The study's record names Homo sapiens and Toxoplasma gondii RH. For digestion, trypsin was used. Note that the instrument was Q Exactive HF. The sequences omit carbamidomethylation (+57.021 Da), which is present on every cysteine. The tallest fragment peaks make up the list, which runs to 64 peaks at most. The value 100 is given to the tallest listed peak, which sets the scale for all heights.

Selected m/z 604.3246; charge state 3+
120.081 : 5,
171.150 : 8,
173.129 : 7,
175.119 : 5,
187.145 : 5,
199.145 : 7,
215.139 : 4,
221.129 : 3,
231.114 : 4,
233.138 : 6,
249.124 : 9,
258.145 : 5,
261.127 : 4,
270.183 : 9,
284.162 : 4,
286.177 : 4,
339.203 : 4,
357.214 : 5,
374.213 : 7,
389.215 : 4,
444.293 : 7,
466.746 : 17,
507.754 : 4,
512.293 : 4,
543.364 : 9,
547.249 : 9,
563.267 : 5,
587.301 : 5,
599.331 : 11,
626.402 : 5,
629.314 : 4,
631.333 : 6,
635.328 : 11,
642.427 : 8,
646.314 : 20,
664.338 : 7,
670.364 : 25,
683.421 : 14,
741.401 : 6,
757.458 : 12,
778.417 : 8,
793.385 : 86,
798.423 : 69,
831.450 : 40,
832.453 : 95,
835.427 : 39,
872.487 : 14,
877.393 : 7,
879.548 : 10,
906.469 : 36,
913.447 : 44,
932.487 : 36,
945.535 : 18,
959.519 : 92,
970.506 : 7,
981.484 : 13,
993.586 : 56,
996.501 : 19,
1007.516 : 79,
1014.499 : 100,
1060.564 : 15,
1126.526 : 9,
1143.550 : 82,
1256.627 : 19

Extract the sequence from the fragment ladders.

The precursor, m/z 604.3246 with charge state 3+, has neutral mass 1809.952 Da.

The y ions, taken from the C-terminus, build up from water plus a proton (19.018):
y1 175.119: +156.101 = R
y? 512.293: +337.174 = a gap, left open
y? 599.331: +87.038 = S
y? 670.364: +71.033 = A
y? 741.401: +71.037 = A
y? 798.423: +57.022 = G
y? 913.447: +115.024 = D
y? 1014.499: +101.052 = T
y? 1143.550: +129.051 = E
y? 1256.627: +113.077 = L/I
End of the y ladder to MH+: 554.33 = a gap, left open

The b ions, taken from the N-terminus, build up from a proton (1.007):
b2 199.145: +198.138 = a gap consistent with V + V
b3 270.183: +71.038 = A

Across the two ladders, b 270.183 to the complement of y 1256.627: 285.16 = tentatively E + R, or V + W, order unknown

Putting the steps together: [198.138 Da]A[285.16 Da]LETDGAAS[337.174 Da]R. This is not a full sequence. I and L are not distinguished.

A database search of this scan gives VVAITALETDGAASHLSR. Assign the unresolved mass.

Gap 198.138 -> VV (198.137)
Gap 285.16 -> ITA (285.169)
Gap 337.174 -> HLS (337.175)
Peptide mass: 1809.958 Da (calculated).

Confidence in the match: 0.90
Fragment ions:
| m/z | ion |
|---|---|
| 1014.499 | y10+ |
| 1143.550 | y11+ |
| 798.423 | y8+ |
| 913.447 | y9+ |
| 670.364 | y6+ |
| 1256.627 | y12+ |
| 599.331 | y5+ |
| 270.183 | b3+ |
| 171.150 | a2+ |
| 664.338 | y13++ |
| 199.145 | b2+ |
| 741.401 | y7+ |
| 175.119 | y1+ |
| 563.267 | y11-H2O++ |
| 357.214 | internal-AITA |
| 512.293 | y4+ |
| 286.177 | internal-AIT |
| 507.754 | y10++ |
Probably mixed in: SITLFVQEDR (2+), giving y4+ 547.249, y5+ 646.314, y6+ 793.385, y7+ 906.469, y8+ 1007.516